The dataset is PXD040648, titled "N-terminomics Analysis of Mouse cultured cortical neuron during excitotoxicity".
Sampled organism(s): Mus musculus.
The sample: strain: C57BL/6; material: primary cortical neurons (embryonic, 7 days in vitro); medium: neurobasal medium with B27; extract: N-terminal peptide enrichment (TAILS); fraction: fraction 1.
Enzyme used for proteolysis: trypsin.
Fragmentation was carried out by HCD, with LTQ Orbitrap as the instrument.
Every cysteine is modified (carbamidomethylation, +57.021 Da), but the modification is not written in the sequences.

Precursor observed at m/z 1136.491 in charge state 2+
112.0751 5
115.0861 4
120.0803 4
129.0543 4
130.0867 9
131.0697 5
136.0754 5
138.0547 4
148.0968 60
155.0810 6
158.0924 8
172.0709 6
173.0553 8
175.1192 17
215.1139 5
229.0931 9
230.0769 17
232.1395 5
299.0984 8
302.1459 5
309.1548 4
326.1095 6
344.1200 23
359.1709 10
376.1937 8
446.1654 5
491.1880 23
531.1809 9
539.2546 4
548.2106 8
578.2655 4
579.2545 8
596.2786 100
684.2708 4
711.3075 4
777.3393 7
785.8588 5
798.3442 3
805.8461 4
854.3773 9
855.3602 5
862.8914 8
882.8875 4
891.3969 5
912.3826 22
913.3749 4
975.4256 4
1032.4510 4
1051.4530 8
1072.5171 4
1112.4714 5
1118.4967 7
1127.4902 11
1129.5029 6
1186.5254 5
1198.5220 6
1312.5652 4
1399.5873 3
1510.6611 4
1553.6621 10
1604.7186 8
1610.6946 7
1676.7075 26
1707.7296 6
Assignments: 175.1192 (y1), 232.1395 (y2), 376.1937 (y4), 539.2546 (y5), 596.2786 (y6), 711.3075 (y7), 798.3442 (y8), 855.3602 (y9), 912.3826 (y10), 785.8588 (y16^2+), 862.8914 (y18^2+), 891.3969 (y19^2+), 172.0709 (b3), 229.0931 (b4), 344.1200 (b5), 491.1880 (b6), 548.2106 (b7), 1676.7075 (b19), 158.0924 (y1-17), 215.1139 (y2-17), 302.1459 (y3-17), 359.1709 (y4-17), 578.2655 (y6-18), 579.2545 (y6-17), 1051.4530 (y11-17), 1198.5220 (y12-17), 1312.5652 (y13-17), 1553.6621 (y16-17), 777.3393 (y16-17^2+), 1610.6946 (y17-17), 805.8461 (y17-17^2+), 854.3773 (y18-17^2+), 882.8875 (y19-17^2+), 326.1095 (b5-18), 531.1809 (b7-17), 684.2708 (b9-18), 1127.4902 (prec-18^2+), 155.0810 (GP internal), 173.0553 (GN(deam) internal), 230.0769 (GGN(deam) internal), 309.1548 (GPGP internal), 120.0803 (F immonium), 136.0754 (Y immonium)
Match: GGGGN(deam)FGPGPGSNFRGGSDGYGSGR, probability 0.95
Modifications: deamidation on N5
Calculated mass: 2270.9689 Da
Matched intensity: 73%
Bonds covered: 15 of 24
Source protein: Heterogeneous nuclear ribonucleoproteins A2/B1 (Hnrnpa2b1, O88569)
Precursor neutral mass: 2270.967 Da
Order not fixed by the main ion series: P8-G9, P10-R15, G22-S23